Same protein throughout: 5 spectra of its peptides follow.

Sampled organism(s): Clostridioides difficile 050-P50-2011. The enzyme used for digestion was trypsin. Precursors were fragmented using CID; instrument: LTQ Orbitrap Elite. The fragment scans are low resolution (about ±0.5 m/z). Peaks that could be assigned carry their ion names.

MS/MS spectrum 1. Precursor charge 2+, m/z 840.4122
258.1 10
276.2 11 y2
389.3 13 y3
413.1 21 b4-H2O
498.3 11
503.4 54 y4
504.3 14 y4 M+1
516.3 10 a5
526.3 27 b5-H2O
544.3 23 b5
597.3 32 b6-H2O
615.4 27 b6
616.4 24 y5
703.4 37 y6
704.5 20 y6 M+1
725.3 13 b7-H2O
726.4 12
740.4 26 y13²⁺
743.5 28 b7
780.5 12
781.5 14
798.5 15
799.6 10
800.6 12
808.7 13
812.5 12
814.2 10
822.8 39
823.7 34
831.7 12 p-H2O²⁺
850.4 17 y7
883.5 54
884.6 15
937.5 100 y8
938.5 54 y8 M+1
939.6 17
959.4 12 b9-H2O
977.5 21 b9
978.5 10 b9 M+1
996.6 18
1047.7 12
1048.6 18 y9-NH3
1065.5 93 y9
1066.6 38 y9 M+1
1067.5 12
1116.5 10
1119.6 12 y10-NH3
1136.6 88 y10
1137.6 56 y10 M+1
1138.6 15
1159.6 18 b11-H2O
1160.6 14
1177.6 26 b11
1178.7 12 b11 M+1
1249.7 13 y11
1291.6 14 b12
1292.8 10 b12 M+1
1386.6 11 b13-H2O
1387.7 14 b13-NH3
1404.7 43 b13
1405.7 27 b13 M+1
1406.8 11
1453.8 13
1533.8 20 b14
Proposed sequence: SIDDLAQSM[Oxidation]SLNIEK
Conf.: near certain, 99%

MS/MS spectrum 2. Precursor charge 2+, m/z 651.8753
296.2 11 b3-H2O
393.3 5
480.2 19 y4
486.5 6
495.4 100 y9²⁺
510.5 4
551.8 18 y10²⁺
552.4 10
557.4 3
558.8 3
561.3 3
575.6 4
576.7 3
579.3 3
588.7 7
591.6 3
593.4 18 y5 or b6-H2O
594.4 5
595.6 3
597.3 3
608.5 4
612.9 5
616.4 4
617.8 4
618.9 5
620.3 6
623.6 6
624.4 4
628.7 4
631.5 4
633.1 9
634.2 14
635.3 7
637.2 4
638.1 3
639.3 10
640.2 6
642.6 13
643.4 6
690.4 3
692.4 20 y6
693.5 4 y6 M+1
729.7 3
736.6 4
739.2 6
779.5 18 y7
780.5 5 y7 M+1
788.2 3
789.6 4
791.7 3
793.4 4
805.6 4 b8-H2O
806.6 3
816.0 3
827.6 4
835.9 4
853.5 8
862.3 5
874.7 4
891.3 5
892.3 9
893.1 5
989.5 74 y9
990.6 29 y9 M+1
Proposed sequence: LSIPISVLSAM[Oxidation]R
Conf.: near certain, 99%

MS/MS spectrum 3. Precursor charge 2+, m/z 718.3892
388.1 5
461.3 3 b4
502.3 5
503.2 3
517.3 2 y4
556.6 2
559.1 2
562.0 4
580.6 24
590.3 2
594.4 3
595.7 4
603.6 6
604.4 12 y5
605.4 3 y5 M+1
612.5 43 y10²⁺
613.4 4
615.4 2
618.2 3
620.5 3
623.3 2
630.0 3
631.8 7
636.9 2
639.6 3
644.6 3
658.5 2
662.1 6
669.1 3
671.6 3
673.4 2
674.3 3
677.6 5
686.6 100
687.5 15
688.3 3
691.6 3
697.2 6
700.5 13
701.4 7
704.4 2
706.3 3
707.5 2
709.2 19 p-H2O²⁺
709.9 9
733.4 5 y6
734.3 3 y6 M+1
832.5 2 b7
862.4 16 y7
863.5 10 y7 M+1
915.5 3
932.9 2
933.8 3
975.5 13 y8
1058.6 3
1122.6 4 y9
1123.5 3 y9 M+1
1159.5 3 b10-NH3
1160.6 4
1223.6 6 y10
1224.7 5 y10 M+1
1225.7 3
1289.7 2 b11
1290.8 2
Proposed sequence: IVTM[Oxidation]IEESEKLK
Conf.: near certain, 99%

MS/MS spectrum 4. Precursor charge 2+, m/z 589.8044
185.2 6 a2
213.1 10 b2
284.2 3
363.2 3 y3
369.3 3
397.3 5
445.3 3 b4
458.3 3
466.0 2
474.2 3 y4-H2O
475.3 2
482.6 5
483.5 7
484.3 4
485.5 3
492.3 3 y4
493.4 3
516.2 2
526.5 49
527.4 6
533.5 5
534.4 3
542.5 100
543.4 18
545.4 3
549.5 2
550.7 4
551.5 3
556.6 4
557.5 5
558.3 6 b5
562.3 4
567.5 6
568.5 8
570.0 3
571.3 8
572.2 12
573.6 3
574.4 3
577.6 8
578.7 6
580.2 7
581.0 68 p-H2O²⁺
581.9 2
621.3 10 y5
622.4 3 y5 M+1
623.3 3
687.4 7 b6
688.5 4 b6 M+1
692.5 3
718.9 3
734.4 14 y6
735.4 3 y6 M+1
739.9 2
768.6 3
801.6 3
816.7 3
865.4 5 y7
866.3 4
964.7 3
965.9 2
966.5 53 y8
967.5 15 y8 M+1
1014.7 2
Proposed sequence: IVTMIEESEK
Conf.: near certain, 99%

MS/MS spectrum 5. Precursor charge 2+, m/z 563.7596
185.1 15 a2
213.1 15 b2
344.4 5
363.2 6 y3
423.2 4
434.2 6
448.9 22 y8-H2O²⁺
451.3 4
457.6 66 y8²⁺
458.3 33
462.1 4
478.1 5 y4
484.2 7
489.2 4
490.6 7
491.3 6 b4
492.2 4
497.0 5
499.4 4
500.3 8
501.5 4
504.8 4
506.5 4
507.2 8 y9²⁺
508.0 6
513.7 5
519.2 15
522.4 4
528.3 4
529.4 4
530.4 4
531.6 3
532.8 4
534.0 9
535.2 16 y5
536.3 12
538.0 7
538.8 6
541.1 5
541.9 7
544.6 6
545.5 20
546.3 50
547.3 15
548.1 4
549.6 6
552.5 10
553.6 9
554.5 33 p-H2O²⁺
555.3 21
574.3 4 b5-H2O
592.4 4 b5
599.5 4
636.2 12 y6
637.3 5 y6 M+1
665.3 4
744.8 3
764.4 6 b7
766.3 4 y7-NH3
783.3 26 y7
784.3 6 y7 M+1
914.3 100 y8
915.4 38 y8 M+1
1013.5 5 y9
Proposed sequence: IVMM[Oxidation]TGDSEK
Conf.: near certain, 99%

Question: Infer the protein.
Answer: Cd(2+)-exporting ATPase (copA_2, A0AB74R8D6).

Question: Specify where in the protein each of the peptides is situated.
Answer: SIDDLAQSMSLNIEK (183-197), IVTMIEESEK (288-297), IVTMIEESEKLK (288-299), LSIPISVLSAMR (348-359), IVMMTGDSEK (537-546).

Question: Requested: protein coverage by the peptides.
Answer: They cover 7% of the protein, 49 of its 699 residues.